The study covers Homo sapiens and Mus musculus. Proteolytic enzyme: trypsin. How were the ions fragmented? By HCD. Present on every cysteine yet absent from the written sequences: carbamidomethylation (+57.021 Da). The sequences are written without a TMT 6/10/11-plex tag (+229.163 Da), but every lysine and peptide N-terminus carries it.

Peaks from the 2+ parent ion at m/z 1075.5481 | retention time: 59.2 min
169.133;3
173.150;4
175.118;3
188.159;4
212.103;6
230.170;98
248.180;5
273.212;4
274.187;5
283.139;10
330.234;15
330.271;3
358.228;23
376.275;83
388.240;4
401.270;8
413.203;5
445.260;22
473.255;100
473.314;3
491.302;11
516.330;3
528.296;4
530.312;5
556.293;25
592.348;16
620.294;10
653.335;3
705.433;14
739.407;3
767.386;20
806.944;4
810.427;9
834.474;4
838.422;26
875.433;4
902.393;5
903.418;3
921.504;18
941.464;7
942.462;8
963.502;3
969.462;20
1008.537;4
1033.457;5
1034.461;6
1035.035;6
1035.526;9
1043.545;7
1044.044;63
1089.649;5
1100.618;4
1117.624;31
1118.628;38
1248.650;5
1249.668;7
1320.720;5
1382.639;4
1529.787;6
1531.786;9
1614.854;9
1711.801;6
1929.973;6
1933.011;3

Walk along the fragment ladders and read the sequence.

The neutral mass calculated from the precursor m/z 1075.5481 and charge 2+ is 2149.082 Da.

The y ions, taken from the C-terminus, build up from water plus a proton (19.018):
y1 376.275: +357.257 = K(+229.16)
y2 491.302: +115.027 = D
y3 592.348: +101.046 = T
y4 705.433: +113.085 = L/I
y5 834.474: +129.041 = E
y6 921.504: +87.030 = S
y8 1117.624: +196.120 = a gap that fits P + V (order open)
Gap from the last y ion to MH+: 1032.46 = a stretch that the mass alone does not identify

b ladder as read from the N-terminus, with a proton (1.007) as the base:
b1 358.228: +357.221 = Q with the terminal +229.16
b2 473.255: +115.027 = D
b3 620.294: +147.039 = M(+15.99)
b(n) 1033.457: +413.163 = a stretch that the mass alone does not identify

Combined: QDM(ox)<413.163><196.120>SELTDK. These steps give only the mass of each gap. Any L could be I.

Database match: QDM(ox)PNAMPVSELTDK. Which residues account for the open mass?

- PNAM: calculated 413.173, observed 413.163
- PV: calculated 196.121, observed 196.120
The whole peptide comes to 2149.080 Da, against 2149.082 measured.

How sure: fairly high
Marked peaks:
- internal PN, 212.10
- whole tag, 230.17
- internal PNA, 283.14
- a1, 330.23
- b1, 358.23
- y1, 376.28
- internal PVSE, 413.20
- a2, 445.26
- b2, 473.26
- y2, 491.30
- b3-64, 556.29
- y3, 592.35
- b3, 620.29
- y4, 705.43
- b5-64, 767.39
- y5, 834.47
- b6-64, 838.42
- y6, 921.50
- b7-64, 969.46
- b7, 1033.46
- b7 isotope, 1034.46
- p-64^2+, 1043.55
- y8, 1117.62
- y8 isotope, 1118.63